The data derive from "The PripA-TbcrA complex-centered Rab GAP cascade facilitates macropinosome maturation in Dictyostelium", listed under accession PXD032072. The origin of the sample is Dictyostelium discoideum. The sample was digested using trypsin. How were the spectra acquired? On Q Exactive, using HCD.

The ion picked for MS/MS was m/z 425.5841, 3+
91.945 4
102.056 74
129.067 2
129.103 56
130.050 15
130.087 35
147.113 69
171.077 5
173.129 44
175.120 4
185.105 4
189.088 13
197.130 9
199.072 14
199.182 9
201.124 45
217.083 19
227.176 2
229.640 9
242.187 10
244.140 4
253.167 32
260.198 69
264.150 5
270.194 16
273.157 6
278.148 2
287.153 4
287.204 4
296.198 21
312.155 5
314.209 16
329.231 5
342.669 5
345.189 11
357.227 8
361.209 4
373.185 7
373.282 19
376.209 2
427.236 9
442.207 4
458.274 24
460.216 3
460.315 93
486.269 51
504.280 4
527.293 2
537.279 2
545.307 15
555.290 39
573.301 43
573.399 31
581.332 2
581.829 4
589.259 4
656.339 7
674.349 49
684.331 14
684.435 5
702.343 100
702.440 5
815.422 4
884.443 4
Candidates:
- IRSESEISLLK: 0.99
Molecular formula: C55H99N15O19
Matched intensity: 90%
Cleavages seen: 10 of 10
From protein: Major vault protein alpha (mvpA, P34118)
Protein positions: 727-737
Precursor neutral mass: 1273.730 Da
Residues the ladder does not order: none
Ion assignments: 102.056 imm(E); 129.103 y1-H2O; 130.087 y1-NH3; 147.113 y1; 173.129 IS-CO internal; 189.088 SE-CO internal; 199.072 SE-H2O internal; 199.182 LL-CO internal; 201.124 IS internal; 217.083 SE internal; 227.176 LL internal; 242.187 y2-H2O; 244.140 RS internal; 253.167 b2-NH3; 260.198 y2; 270.194 b2; 278.148 b5-H2O^2; 287.153 b5^2; 287.204 y5^2; 296.198 ISL-H2O internal; 314.209 ISL internal; 329.231 a3; 342.669 b6-H2O^2; 357.227 b3; 373.185 RSE internal; 373.282 y3; 458.274 a4; 460.216 RSES internal; 460.315 y4; 486.269 b4; 545.307 a5; 555.290 b5-H2O; 573.301 b5; 573.399 y5; 581.332 y10^2; 674.349 a6; 684.331 b6-H2O; 684.435 y6-H2O; 702.343 b6; 702.440 y6; 815.422 b7; 884.443 b8-H2O